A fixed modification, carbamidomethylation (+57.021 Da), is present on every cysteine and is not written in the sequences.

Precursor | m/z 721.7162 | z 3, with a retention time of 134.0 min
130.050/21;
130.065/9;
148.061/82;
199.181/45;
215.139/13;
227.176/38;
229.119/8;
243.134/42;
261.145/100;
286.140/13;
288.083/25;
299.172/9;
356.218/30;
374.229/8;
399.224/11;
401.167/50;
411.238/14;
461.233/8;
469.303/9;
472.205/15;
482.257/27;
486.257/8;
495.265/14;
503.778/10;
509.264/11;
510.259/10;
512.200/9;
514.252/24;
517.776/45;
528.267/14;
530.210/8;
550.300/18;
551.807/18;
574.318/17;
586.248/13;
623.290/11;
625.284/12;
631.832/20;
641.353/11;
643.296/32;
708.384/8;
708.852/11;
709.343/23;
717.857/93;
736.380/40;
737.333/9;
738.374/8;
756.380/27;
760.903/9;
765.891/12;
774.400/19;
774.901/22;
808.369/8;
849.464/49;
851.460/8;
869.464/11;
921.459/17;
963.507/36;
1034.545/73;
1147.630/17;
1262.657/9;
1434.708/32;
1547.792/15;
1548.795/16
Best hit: LIAHDWLNALDGDLIELLE
Conf.: confident, 99%
Mods: none | Formula: C99H155N23O31 | Mass error: +0.4 ppm | Bond coverage: 13 of 18 | From protein: Condensin complex subunit 3 (YCG1, Q06680) | Taxon: Saccharomyces cerevisiae | Measured neutral mass: 2162.127 Da | Order taken from the database: A3-D5, G12-D13, I15-E16
Peak labels: [(261.145, "y(2)"), (717.857, "b(13)^2"), (148.061, "y(1)"), (1034.545, "b(9)"), (401.167, "internal-LDGD"), (849.464, "b(7)"), (199.181, "a(2)"), (517.776, "b(9)^2"), (243.134, "y(2)-H2O"), (736.380, "b(6)"), (227.176, "b(2)"), (963.507, "b(8)"), (1434.708, "b(13)"), (356.218, "y(3)-H2O"), (482.257, "b(8)^2"), (288.083, "internal-DGD"), (709.343, "b(13)-NH3^2"), (774.901, "b(14)^2 isotope"), (130.050, "y(1)-H2O"), (631.832, "b(11)^2"), (774.400, "b(14)^2"), (550.300, "b(5)"), (574.318, "b(10)^2"), (1147.630, "b(10)"), (1548.795, "b(14) isotope"), (1547.792, "b(14)"), (286.140, "internal-LDG"), (765.891, "b(14)-NH3^2"), (399.224, "internal-GDLI"), (708.852, "b(13)-H2O^2"), (509.264, "b(9)-NH3^2"), (299.172, "internal-LNA"), (469.303, "internal-LIEL"), (1262.657, "b(11)"), (374.229, "y(3)"), (708.384, "a(6)"), (229.119, "internal-LD")]

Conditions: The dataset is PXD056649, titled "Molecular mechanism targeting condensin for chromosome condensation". organism=Saccharomyces cerevisiae. Conditions of this sample: material: recombinant full-length Sgo1 with condensin holo-complex; treatment: BS3 crosslinking; extract: gel band, GluC then trypsin digest. Protease used: trypsin. Analysis was carried out on Orbitrap Fusion Lumos.